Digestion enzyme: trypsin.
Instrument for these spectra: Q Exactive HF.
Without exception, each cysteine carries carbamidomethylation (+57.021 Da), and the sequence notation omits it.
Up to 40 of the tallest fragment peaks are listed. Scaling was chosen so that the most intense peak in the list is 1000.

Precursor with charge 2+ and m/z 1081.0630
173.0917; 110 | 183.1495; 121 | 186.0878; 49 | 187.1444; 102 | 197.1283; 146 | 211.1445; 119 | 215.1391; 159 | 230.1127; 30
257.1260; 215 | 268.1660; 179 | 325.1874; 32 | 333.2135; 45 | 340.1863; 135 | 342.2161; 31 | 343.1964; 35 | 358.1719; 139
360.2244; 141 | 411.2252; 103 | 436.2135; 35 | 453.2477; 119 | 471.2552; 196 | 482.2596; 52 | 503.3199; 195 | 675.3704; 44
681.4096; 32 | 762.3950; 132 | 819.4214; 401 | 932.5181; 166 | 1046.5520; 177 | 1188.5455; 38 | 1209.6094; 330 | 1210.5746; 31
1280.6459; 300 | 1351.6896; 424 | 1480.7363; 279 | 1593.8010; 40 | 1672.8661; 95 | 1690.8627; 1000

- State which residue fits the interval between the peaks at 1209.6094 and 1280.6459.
  Delta = 71.0365; match: alanine (A) (residue mass 71.0371).

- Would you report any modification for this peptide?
  No, nothing to report.

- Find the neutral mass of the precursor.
  Neutral mass = 2 × (m/z − 1.00728) = 2160.111 Da.

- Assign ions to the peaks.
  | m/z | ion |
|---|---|
| 333.2135 | y3 |
| 503.3199 | y5 |
| 675.3704 | y7 |
| 762.3950 | y8 |
| 819.4214 | y9 |
| 932.5181 | y10 |
| 1046.5520 | y11 |
| 1209.6094 | y12 |
| 1280.6459 | y13 |
| 1351.6896 | y14 |
| 1480.7363 | y15 |
| 1593.8010 | y16 |
| 1690.8627 | y17 |
| 215.1391 | b2 |
| 343.1964 | b4 |
| 471.2552 | b5 |
| 1672.8661 | y17-H2O |
| 197.1283 | b2-H2O |
| 268.1660 | b3-H2O |
| 325.1874 | b4-H2O |
| 453.2477 | b5-H2O |
| 187.1444 | a2 |
| 173.0917 | internal TA |
| 183.1495 | internal PL-CO |
| 186.0878 | internal GQ |
| 211.1445 | internal PL |
| 230.1127 | internal TAG |
| 257.1260 | internal AGQ |
| 340.1863 | internal PLE |
| 358.1719 | internal TAGQ |
| 411.2252 | internal PLEA |
| 482.2596 | internal PLEAA |

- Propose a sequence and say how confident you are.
  LTAGQPLEAAYNLGSGDGLSVK (prob. 0.99)